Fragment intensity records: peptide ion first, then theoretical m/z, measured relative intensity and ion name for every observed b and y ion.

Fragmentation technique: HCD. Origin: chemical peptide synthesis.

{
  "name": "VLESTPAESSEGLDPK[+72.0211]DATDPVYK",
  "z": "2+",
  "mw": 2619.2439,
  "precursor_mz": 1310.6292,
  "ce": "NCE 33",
  "peaks": [
  {"mz": 213.160, "intensity": 40, "ion": "b2"},
  {"mz": 310.176, "intensity": 41, "ion": "y2"},
  {"mz": 342.202, "intensity": 16, "ion": "b3"},
  {"mz": 506.297, "intensity": 100, "ion": "y4"},
  {"mz": 1205.605, "intensity": 74, "ion": "y10"}
]
}

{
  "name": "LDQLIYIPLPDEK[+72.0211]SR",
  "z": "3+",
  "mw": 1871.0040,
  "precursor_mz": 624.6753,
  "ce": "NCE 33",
  "peaks": [
  {"mz": 175.119, "intensity": 9, "ion": "y1"},
  {"mz": 229.118, "intensity": 3, "ion": "b2"},
  {"mz": 357.177, "intensity": 15, "ion": "b3"},
  {"mz": 402.198, "intensity": 30, "ion": "y6^2"},
  {"mz": 462.267, "intensity": 5, "ion": "y3"},
  {"mz": 470.261, "intensity": 14, "ion": "b4"},
  {"mz": 507.267, "intensity": 2, "ion": "y8^2"},
  {"mz": 583.345, "intensity": 8, "ion": "b5"},
  {"mz": 591.310, "intensity": 16, "ion": "y4"},
  {"mz": 706.337, "intensity": 16, "ion": "y5"},
  {"mz": 746.408, "intensity": 16, "ion": "b6"},
  {"mz": 758.424, "intensity": 5, "ion": "y12^2"},
  {"mz": 803.389, "intensity": 100, "ion": "y6"},
  {"mz": 859.492, "intensity": 8, "ion": "b7"},
  {"mz": 916.473, "intensity": 6, "ion": "y7"},
  {"mz": 1013.526, "intensity": 40, "ion": "y8"}
]
}

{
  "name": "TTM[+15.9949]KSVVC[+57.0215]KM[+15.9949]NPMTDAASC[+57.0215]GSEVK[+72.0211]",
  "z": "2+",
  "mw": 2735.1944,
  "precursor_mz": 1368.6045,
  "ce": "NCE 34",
  "peaks": [
  {"mz": 219.134, "intensity": 9, "ion": "y1"},
  {"mz": 318.202, "intensity": 100, "ion": "y2"},
  {"mz": 478.233, "intensity": 86, "ion": "b4"},
  {"mz": 565.265, "intensity": 14, "ion": "b5"}
]
}

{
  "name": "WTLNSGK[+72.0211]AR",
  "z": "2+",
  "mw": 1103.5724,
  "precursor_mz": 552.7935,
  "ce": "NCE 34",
  "peaks": [
  {"mz": 175.119, "intensity": 19, "ion": "y1"},
  {"mz": 246.156, "intensity": 11, "ion": "y2"},
  {"mz": 288.134, "intensity": 18, "ion": "b2"},
  {"mz": 352.688, "intensity": 1, "ion": "y6^2"},
  {"mz": 401.218, "intensity": 1, "ion": "b3"},
  {"mz": 409.230, "intensity": 1, "ion": "y7^2"},
  {"mz": 446.272, "intensity": 5, "ion": "y3"},
  {"mz": 503.294, "intensity": 27, "ion": "y4"},
  {"mz": 590.326, "intensity": 40, "ion": "y5"},
  {"mz": 704.369, "intensity": 76, "ion": "y6"},
  {"mz": 817.453, "intensity": 100, "ion": "y7"},
  {"mz": 918.500, "intensity": 55, "ion": "y8"}
]
}

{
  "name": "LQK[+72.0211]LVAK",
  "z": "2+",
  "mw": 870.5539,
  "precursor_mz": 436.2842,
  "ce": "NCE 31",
  "peaks": [
  {"mz": 147.113, "intensity": 56, "ion": "y1"},
  {"mz": 218.150, "intensity": 44, "ion": "y2"},
  {"mz": 242.150, "intensity": 36, "ion": "b2"},
  {"mz": 315.713, "intensity": 1, "ion": "y5^2"},
  {"mz": 317.218, "intensity": 19, "ion": "y3"},
  {"mz": 379.742, "intensity": 9, "ion": "y6^2"},
  {"mz": 430.302, "intensity": 23, "ion": "y4"},
  {"mz": 442.266, "intensity": 25, "ion": "b3"},
  {"mz": 555.350, "intensity": 6, "ion": "b4"},
  {"mz": 630.419, "intensity": 100, "ion": "y5"},
  {"mz": 654.419, "intensity": 2, "ion": "b5"},
  {"mz": 758.477, "intensity": 51, "ion": "y6"}
]
}

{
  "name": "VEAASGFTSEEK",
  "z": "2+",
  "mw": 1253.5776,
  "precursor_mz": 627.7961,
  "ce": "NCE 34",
  "peaks": [
  {"mz": 147.113, "intensity": 71, "ion": "y1"},
  {"mz": 229.118, "intensity": 100, "ion": "b2"},
  {"mz": 276.155, "intensity": 5, "ion": "y2"},
  {"mz": 300.155, "intensity": 23, "ion": "b3"},
  {"mz": 371.193, "intensity": 10, "ion": "b4"},
  {"mz": 492.230, "intensity": 12, "ion": "y4"},
  {"mz": 593.278, "intensity": 18, "ion": "y5"},
  {"mz": 740.346, "intensity": 9, "ion": "y6"},
  {"mz": 797.368, "intensity": 34, "ion": "y7"},
  {"mz": 884.400, "intensity": 36, "ion": "y8"},
  {"mz": 955.437, "intensity": 27, "ion": "y9"},
  {"mz": 1026.474, "intensity": 55, "ion": "y10"},
  {"mz": 1155.516, "intensity": 9, "ion": "y11"}
]
}

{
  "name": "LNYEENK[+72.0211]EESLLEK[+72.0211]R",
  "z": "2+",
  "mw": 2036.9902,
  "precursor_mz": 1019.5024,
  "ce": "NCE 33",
  "peaks": [
  {"mz": 175.119, "intensity": 39, "ion": "y1"},
  {"mz": 228.134, "intensity": 90, "ion": "b2"},
  {"mz": 375.235, "intensity": 68, "ion": "y2"},
  {"mz": 391.198, "intensity": 23, "ion": "b3"},
  {"mz": 504.278, "intensity": 50, "ion": "y3"},
  {"mz": 520.240, "intensity": 6, "ion": "b4"},
  {"mz": 617.362, "intensity": 47, "ion": "y4"},
  {"mz": 649.283, "intensity": 5, "ion": "b5"},
  {"mz": 730.446, "intensity": 22, "ion": "y5"},
  {"mz": 763.326, "intensity": 4, "ion": "b6"},
  {"mz": 817.478, "intensity": 70, "ion": "y6"},
  {"mz": 946.520, "intensity": 74, "ion": "y7"},
  {"mz": 963.442, "intensity": 8, "ion": "b7"},
  {"mz": 1075.563, "intensity": 100, "ion": "y8"},
  {"mz": 1275.679, "intensity": 49, "ion": "y9"},
  {"mz": 1389.722, "intensity": 66, "ion": "y10"},
  {"mz": 1518.765, "intensity": 47, "ion": "y11"},
  {"mz": 1647.807, "intensity": 27, "ion": "y12"},
  {"mz": 1810.870, "intensity": 9, "ion": "y13"}
]
}

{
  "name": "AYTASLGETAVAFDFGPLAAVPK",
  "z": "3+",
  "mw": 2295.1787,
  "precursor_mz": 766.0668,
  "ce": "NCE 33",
  "peaks": [
  {"mz": 147.113, "intensity": 38, "ion": "y1"},
  {"mz": 235.108, "intensity": 49, "ion": "b2"},
  {"mz": 244.166, "intensity": 100, "ion": "y2"},
  {"mz": 336.155, "intensity": 20, "ion": "b3"},
  {"mz": 343.234, "intensity": 23, "ion": "y3"},
  {"mz": 348.226, "intensity": 22, "ion": "y7^2"},
  {"mz": 407.193, "intensity": 4, "ion": "b4"},
  {"mz": 414.271, "intensity": 11, "ion": "y4"},
  {"mz": 485.308, "intensity": 15, "ion": "y5"},
  {"mz": 494.225, "intensity": 4, "ion": "b5"},
  {"mz": 598.392, "intensity": 4, "ion": "y6"},
  {"mz": 607.309, "intensity": 9, "ion": "b6"},
  {"mz": 664.330, "intensity": 5, "ion": "b7"},
  {"mz": 695.445, "intensity": 43, "ion": "y7"},
  {"mz": 752.466, "intensity": 77, "ion": "y8"},
  {"mz": 793.373, "intensity": 9, "ion": "b8"},
  {"mz": 894.420, "intensity": 9, "ion": "b9"},
  {"mz": 899.535, "intensity": 43, "ion": "y9"},
  {"mz": 965.457, "intensity": 10, "ion": "b10"},
  {"mz": 1014.562, "intensity": 49, "ion": "y10"},
  {"mz": 1064.526, "intensity": 10, "ion": "b11"},
  {"mz": 1135.563, "intensity": 8, "ion": "b12"},
  {"mz": 1161.630, "intensity": 36, "ion": "y11"},
  {"mz": 1232.667, "intensity": 32, "ion": "y12"},
  {"mz": 1331.736, "intensity": 7, "ion": "y13"}
]
}

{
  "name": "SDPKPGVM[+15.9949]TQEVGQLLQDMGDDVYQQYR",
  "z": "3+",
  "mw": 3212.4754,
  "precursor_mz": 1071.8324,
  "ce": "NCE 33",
  "peaks": [
  {"mz": 175.119, "intensity": 44, "ion": "y1"},
  {"mz": 203.066, "intensity": 8, "ion": "b2"},
  {"mz": 300.119, "intensity": 6, "ion": "b3"},
  {"mz": 338.182, "intensity": 24, "ion": "y2"},
  {"mz": 341.182, "intensity": 11, "ion": "b7^2"},
  {"mz": 428.214, "intensity": 9, "ion": "b4"},
  {"mz": 466.241, "intensity": 30, "ion": "y3"},
  {"mz": 593.774, "intensity": 8, "ion": "b11^2"},
  {"mz": 594.299, "intensity": 29, "ion": "y4"},
  {"mz": 643.308, "intensity": 5, "ion": "b12^2"},
  {"mz": 681.357, "intensity": 5, "ion": "b7"},
  {"mz": 735.848, "intensity": 7, "ion": "b14^2"},
  {"mz": 757.363, "intensity": 61, "ion": "y5"},
  {"mz": 759.320, "intensity": 21, "ion": "y12^2"},
  {"mz": 792.390, "intensity": 6, "ion": "b15^2"},
  {"mz": 828.392, "intensity": 5, "ion": "b8"},
  {"mz": 856.431, "intensity": 67, "ion": "y6"},
  {"mz": 929.440, "intensity": 5, "ion": "b9"},
  {"mz": 971.458, "intensity": 59, "ion": "y7"},
  {"mz": 1057.498, "intensity": 9, "ion": "b10"},
  {"mz": 1086.485, "intensity": 26, "ion": "y8"},
  {"mz": 1143.506, "intensity": 100, "ion": "y9"},
  {"mz": 1186.541, "intensity": 11, "ion": "b11"},
  {"mz": 1274.547, "intensity": 83, "ion": "y10"},
  {"mz": 1285.609, "intensity": 9, "ion": "b12"},
  {"mz": 1342.631, "intensity": 5, "ion": "b13"},
  {"mz": 1389.574, "intensity": 85, "ion": "y11"},
  {"mz": 1517.633, "intensity": 55, "ion": "y12"},
  {"mz": 1630.717, "intensity": 32, "ion": "y13"},
  {"mz": 1743.801, "intensity": 10, "ion": "y14"}
]
}

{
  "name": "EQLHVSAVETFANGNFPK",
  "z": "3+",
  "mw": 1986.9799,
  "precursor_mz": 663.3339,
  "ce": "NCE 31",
  "peaks": [
  {"mz": 147.113, "intensity": 43, "ion": "y1"},
  {"mz": 244.166, "intensity": 68, "ion": "y2"},
  {"mz": 253.142, "intensity": 1, "ion": "y4^2"},
  {"mz": 254.629, "intensity": 2, "ion": "b4^2"},
  {"mz": 304.164, "intensity": 5, "ion": "b5^2"},
  {"mz": 338.674, "intensity": 1, "ion": "y6^2"},
  {"mz": 371.193, "intensity": 11, "ion": "b3"},
  {"mz": 383.198, "intensity": 6, "ion": "b7^2"},
  {"mz": 391.234, "intensity": 8, "ion": "y3"},
  {"mz": 447.727, "intensity": 4, "ion": "y8^2"},
  {"mz": 497.254, "intensity": 4, "ion": "b9^2"},
  {"mz": 505.277, "intensity": 5, "ion": "y4"},
  {"mz": 508.251, "intensity": 28, "ion": "b4"},
  {"mz": 547.777, "intensity": 1, "ion": "b10^2"},
  {"mz": 562.298, "intensity": 22, "ion": "y5"},
  {"mz": 607.320, "intensity": 15, "ion": "b5"},
  {"mz": 612.306, "intensity": 4, "ion": "y11^2"},
  {"mz": 621.312, "intensity": 3, "ion": "b11^2"},
  {"mz": 676.341, "intensity": 69, "ion": "y6"},
  {"mz": 694.352, "intensity": 19, "ion": "b6"},
  {"mz": 747.378, "intensity": 100, "ion": "y7"},
  {"mz": 765.389, "intensity": 23, "ion": "b7"},
  {"mz": 799.384, "intensity": 2, "ion": "b15^2"},
  {"mz": 864.457, "intensity": 26, "ion": "b8"},
  {"mz": 894.447, "intensity": 32, "ion": "y8"},
  {"mz": 993.500, "intensity": 9, "ion": "b9"},
  {"mz": 995.495, "intensity": 22, "ion": "y9"},
  {"mz": 1094.548, "intensity": 10, "ion": "b10"},
  {"mz": 1124.537, "intensity": 1, "ion": "y10"},
  {"mz": 1294.643, "intensity": 1, "ion": "y12"},
  {"mz": 1312.653, "intensity": 2, "ion": "b12"}
]
}

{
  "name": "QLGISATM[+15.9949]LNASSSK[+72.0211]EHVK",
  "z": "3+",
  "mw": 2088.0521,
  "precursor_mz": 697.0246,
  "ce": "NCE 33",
  "peaks": [
  {"mz": 147.113, "intensity": 30, "ion": "y1"},
  {"mz": 242.150, "intensity": 26, "ion": "b2"},
  {"mz": 246.181, "intensity": 15, "ion": "y2"},
  {"mz": 299.171, "intensity": 18, "ion": "b3"},
  {"mz": 383.240, "intensity": 28, "ion": "y3"},
  {"mz": 412.255, "intensity": 6, "ion": "b4"},
  {"mz": 487.251, "intensity": 5, "ion": "y8^2"},
  {"mz": 512.283, "intensity": 22, "ion": "y4"},
  {"mz": 522.770, "intensity": 5, "ion": "y9^2"},
  {"mz": 579.791, "intensity": 7, "ion": "y10^2"},
  {"mz": 636.333, "intensity": 13, "ion": "y11^2"},
  {"mz": 709.851, "intensity": 10, "ion": "y12^2"},
  {"mz": 712.399, "intensity": 11, "ion": "y5"},
  {"mz": 760.375, "intensity": 8, "ion": "y13^2"},
  {"mz": 799.431, "intensity": 24, "ion": "y6"},
  {"mz": 818.408, "intensity": 7, "ion": "b8"},
  {"mz": 839.409, "intensity": 15, "ion": "y15^2"},
  {"mz": 886.463, "intensity": 56, "ion": "y7"},
  {"mz": 924.462, "intensity": 10, "ion": "y17^2"},
  {"mz": 973.495, "intensity": 100, "ion": "y8"},
  {"mz": 1044.532, "intensity": 69, "ion": "y9"},
  {"mz": 1045.535, "intensity": 39, "ion": "b10"},
  {"mz": 1116.572, "intensity": 6, "ion": "b11"},
  {"mz": 1158.575, "intensity": 75, "ion": "y10"},
  {"mz": 1271.659, "intensity": 29, "ion": "y11"}
]
}